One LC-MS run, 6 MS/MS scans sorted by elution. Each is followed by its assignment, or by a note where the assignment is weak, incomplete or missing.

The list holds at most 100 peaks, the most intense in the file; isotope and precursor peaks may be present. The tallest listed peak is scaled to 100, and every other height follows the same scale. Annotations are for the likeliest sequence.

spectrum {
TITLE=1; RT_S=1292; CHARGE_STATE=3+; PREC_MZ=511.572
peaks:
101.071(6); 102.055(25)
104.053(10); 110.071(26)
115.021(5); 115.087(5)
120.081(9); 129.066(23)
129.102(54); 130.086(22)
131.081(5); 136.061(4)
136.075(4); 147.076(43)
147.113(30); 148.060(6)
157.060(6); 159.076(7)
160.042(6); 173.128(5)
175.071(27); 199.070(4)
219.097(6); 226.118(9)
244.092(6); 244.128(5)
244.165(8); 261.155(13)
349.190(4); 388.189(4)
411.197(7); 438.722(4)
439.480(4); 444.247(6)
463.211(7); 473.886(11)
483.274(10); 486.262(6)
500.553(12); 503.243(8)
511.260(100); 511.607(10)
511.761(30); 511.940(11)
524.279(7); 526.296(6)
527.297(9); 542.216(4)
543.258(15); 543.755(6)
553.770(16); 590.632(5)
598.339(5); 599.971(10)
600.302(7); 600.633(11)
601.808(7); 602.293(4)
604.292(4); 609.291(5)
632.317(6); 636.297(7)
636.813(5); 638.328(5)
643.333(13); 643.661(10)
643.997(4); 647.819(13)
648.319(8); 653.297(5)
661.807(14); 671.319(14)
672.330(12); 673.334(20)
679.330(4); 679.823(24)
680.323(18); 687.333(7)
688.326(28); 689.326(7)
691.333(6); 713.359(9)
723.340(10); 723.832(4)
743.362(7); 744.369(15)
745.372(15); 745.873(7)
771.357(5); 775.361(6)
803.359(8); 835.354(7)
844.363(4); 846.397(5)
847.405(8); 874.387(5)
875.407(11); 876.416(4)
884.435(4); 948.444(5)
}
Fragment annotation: y1 +K (147.113), y2 +N (261.155), y2²⁺ (131.081), y4 +SN(deam) (463.211), y6 +PQ (688.326), y7 +M(ox) (835.354), y8 +L (948.444), y9²⁺ +H (543.258), y11²⁺ +SV (636.297), y12²⁺ +S (679.823), y13²⁺ +S (723.340), b2 +SS (175.071), y1-H2O (129.102), y1-NH3 (130.086), y2-NH3 (244.128), y7-CH4SO (771.357), y12-CH4SO²⁺ (647.819), y13-CH4SO²⁺ (691.333), b2-H2O (157.060), b3-H2O (244.092), a2 (147.076), internal SSVH (411.197), internal PQSN(deam)N (542.216), immonium Q (101.071), immonium M (104.053), immonium H (110.071), y9²⁺ isotope (543.755), y12-CH4SO²⁺ isotope (648.319), y12²⁺ isotope (680.323), y6 isotope (689.326)
Sequences that fit:
  SSSSVHLM(ox)PQSN(deam)NK, 0.95
Molecular formula: C61H101N19O25S

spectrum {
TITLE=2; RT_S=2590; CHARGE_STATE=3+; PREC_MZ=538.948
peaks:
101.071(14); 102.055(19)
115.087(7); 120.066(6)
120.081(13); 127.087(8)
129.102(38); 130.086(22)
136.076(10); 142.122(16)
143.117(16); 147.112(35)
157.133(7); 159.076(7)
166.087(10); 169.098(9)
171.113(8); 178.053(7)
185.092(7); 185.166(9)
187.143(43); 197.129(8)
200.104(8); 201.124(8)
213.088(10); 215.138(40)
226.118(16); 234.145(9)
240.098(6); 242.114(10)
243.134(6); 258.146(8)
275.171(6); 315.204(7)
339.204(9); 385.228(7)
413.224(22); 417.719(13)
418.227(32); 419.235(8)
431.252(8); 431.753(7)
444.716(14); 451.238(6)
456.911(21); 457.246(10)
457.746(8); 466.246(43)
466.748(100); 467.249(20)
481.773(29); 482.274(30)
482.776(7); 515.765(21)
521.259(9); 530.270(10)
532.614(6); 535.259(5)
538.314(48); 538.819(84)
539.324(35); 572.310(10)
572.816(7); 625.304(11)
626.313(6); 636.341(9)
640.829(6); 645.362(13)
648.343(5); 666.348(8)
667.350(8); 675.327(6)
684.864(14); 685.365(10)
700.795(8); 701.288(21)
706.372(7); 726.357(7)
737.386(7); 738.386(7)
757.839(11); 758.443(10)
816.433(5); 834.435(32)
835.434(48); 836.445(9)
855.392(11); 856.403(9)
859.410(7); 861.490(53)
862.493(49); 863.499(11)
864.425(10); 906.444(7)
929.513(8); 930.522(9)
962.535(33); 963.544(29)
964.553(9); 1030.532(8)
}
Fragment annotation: y1 +K (147.112), y2 +S (234.145), y10 (1030.532), y10²⁺ (515.765), y11²⁺ +L (572.310), y12²⁺ +Q (636.341), y13²⁺ +P (684.864), y13³⁺ (456.911), y1-H2O (129.102), y1-NH3 (130.086), b9-H2O (864.425), b13-H2O²⁺ (625.304), parent-H2O³⁺ (532.614), immonium Q (101.071), y13³⁺ isotope (457.246), y11²⁺ isotope (572.816), y13²⁺ isotope (685.365)
Sequences that fit:
  SGTPQLPSNRGGDISK as its M+1 isotope, 0.90
Molecular formula: C66H112N22O25

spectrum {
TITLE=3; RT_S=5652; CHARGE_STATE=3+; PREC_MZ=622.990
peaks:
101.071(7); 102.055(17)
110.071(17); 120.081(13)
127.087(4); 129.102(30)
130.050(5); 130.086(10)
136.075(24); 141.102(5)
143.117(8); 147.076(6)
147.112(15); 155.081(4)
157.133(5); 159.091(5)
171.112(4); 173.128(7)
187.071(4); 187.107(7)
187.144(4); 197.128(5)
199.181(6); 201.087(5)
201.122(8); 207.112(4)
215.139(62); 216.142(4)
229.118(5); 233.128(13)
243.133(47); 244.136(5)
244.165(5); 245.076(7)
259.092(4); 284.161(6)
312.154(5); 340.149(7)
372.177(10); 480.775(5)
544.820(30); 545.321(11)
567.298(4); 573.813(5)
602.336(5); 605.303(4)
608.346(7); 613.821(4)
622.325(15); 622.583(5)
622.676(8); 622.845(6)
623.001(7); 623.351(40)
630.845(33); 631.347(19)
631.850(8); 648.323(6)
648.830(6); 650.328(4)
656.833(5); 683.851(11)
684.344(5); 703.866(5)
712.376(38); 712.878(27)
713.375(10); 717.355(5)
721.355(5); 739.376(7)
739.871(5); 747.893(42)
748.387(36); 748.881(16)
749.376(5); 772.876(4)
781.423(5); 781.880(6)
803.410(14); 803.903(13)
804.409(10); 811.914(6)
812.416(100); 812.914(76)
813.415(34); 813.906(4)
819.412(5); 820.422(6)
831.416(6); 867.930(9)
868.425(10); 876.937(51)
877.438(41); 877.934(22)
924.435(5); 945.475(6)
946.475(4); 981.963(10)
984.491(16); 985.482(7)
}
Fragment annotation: y1 +K (147.112), y9²⁺ (544.820), y10²⁺ +D (602.336), y11²⁺ +G (630.845), y12²⁺ +Y (712.376), y13²⁺ +A (747.893), y14²⁺ +E (812.416), y15²⁺ +E (876.937), b2 +IE (243.133), b3 +E (372.177), y1-H2O (129.102), y1-NH3 (130.086), y12-NH3²⁺ (703.866), y13-NH3²⁺ (739.376), y14-H2O²⁺ (803.410), y15-H2O²⁺ (867.930), a2 (215.139), internal GL-CO (143.117), internal GL (171.112), internal VS (187.107), internal EA (201.087), internal EE (259.092), immonium E (102.055), immonium Y (136.075), a2 isotope (216.142), b2 isotope (244.136), y9²⁺ isotope (545.321), y11²⁺ isotope (631.347), y11²⁺ 2nd isotope (631.850), y12²⁺ isotope (712.878), y12²⁺ 2nd isotope (713.375), y13-NH3²⁺ isotope (739.871), y14²⁺ isotope (812.914), y14²⁺ 2nd isotope (813.415), y15-H2O²⁺ isotope (868.425), y15²⁺ isotope (877.438), y15²⁺ 2nd isotope (877.934)
Sequences that fit:
  IEEAYGDVSGLC(cam)RRLK as its M+1 isotope, 0.99
Molecular formula: C79H132N24O26S

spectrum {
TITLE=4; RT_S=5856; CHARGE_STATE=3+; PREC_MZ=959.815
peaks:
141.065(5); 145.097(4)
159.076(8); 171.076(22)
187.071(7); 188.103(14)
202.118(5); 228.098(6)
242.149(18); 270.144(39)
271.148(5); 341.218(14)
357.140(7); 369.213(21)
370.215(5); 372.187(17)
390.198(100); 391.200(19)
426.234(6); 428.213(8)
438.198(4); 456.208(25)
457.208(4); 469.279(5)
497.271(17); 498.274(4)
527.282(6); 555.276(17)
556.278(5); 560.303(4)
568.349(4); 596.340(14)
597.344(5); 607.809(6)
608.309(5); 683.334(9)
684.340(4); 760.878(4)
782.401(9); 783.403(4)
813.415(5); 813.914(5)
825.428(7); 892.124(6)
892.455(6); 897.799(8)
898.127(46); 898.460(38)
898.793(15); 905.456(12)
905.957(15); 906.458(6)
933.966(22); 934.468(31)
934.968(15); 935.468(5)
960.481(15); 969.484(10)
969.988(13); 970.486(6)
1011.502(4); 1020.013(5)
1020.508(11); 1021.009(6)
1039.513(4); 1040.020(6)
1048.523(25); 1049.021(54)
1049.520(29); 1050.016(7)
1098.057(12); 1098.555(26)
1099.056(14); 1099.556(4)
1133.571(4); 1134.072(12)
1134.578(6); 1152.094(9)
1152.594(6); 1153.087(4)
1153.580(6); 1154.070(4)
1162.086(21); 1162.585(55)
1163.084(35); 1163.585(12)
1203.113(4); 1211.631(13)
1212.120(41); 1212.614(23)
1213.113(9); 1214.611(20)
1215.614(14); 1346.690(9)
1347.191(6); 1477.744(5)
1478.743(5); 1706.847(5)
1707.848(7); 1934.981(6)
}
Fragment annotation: no assignments
Sequences that fit: unknown

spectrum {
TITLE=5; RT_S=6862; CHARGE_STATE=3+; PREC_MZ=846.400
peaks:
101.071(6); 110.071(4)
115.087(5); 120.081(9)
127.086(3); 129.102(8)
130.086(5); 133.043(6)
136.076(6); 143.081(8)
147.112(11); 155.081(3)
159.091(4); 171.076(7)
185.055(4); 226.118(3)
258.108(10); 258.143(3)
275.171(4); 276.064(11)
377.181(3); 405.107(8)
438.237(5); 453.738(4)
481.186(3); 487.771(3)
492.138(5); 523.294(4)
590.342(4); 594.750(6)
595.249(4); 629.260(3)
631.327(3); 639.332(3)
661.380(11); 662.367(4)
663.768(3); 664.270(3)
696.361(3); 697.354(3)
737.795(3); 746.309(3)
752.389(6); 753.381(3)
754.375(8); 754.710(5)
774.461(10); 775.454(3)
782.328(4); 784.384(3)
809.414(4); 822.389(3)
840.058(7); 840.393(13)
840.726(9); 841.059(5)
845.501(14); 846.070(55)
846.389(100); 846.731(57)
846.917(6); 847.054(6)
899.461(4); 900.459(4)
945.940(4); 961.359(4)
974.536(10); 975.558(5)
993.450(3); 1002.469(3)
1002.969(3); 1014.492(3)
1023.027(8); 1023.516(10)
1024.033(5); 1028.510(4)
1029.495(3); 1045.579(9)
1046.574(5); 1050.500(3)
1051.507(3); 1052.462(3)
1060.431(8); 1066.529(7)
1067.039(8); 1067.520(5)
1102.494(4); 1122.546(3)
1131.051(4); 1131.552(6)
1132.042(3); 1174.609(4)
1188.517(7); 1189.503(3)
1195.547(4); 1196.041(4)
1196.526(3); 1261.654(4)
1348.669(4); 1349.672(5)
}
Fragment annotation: y1 +K (147.112), y4 +RTW (590.342), y5 +A (661.380), y6 +L (774.461), y8 +EA (974.536), y8²⁺ (487.771), y9 +A (1045.579), y9²⁺ (523.294), y10 +E (1174.609), y11 +S (1261.654), y11²⁺ (631.327), y12 +S (1348.669), y18²⁺ (1023.027), y19²⁺ +S (1066.529), y20²⁺ +E (1131.051), y20³⁺ (754.375), b2 +C(cam)D (276.064), b3 +E (405.107), b4 +S (492.138), b8 (961.359), b8²⁺ (481.186), b9 +V (1060.431), b10 +Q (1188.517), b10²⁺ (594.750), b13²⁺ +SSE (746.309), b20²⁺ (1102.494), b21²⁺ +W (1195.547), y1-H2O (129.102), y1-NH3 (130.086), y18-NH3²⁺ (1014.492), y20-NH3²⁺ (1122.546), b11-H2O²⁺ (629.260), b13-NH3²⁺ (737.795), a1 (133.043), parent-H2O³⁺ (840.058), parent-NH3³⁺ (840.393), immonium Q (101.071), immonium W (159.091), b10²⁺ isotope (595.249), y20³⁺ isotope (754.710), parent-NH3³⁺ isotope (840.726), parent-NH3³⁺ 2nd isotope (841.059), y9 isotope (1046.574), y19²⁺ isotope (1067.039), y20²⁺ isotope (1131.552), b21²⁺ isotope (1196.041), y12 isotope (1349.672)
Sequences that fit:
  C(cam)DESPSREVQSSEAEALARTWK as its M+1 isotope, 0.90
Molecular formula: C104H166N32O40S

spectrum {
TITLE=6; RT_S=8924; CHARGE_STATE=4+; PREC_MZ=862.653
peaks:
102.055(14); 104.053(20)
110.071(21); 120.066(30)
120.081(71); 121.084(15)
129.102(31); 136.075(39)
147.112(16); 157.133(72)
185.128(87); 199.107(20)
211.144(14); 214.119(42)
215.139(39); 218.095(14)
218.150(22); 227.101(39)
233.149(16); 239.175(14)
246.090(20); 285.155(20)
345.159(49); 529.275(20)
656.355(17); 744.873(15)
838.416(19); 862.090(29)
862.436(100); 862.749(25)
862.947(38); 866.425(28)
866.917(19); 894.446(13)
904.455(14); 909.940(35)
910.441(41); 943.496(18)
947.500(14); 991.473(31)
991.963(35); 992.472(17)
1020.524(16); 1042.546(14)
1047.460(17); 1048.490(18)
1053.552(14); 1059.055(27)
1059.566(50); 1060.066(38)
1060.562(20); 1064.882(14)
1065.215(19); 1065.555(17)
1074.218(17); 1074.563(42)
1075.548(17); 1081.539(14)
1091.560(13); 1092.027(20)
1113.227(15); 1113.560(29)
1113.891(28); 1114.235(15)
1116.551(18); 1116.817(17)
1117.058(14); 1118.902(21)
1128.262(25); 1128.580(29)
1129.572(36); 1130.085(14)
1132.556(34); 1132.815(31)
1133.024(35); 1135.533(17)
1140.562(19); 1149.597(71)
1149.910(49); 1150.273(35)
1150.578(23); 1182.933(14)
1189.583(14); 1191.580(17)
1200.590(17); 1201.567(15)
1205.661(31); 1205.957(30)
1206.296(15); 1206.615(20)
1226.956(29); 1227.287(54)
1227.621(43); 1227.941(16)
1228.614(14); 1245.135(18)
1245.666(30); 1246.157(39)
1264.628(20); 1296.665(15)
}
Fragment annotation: y1 +K (147.112), y2 +A (218.150), y15²⁺ (744.873), y17²⁺ +GW (866.425), y18²⁺ +S (909.940), y19²⁺ +Y (991.473), b9 (1047.460), y1-H2O (129.102), y10-H2O (947.500), y12-H2O (1149.597), y12-NH3 (1150.578), y13-H2O (1296.665), immonium E (102.055), immonium M (104.053), immonium F (120.081), immonium Y (136.075), immonium F isotope (121.084), y18²⁺ isotope (910.441)
Sequences that fit:
  KEDDFLNNAMSSLYSGWSSFTTGASRFASAAK as its M+1 isotope, 0.90
Molecular formula: C151H224N40O51S

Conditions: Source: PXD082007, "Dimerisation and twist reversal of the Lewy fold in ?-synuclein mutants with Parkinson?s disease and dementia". The analysed material came from Homo sapiens. Sample details: material: brain; extract: sarkosyl-insoluble fraction; method: label-free LC-MS/MS, Q Exactive Plus. The peptides result from digestion with trypsin. Fragmentation type: HCD.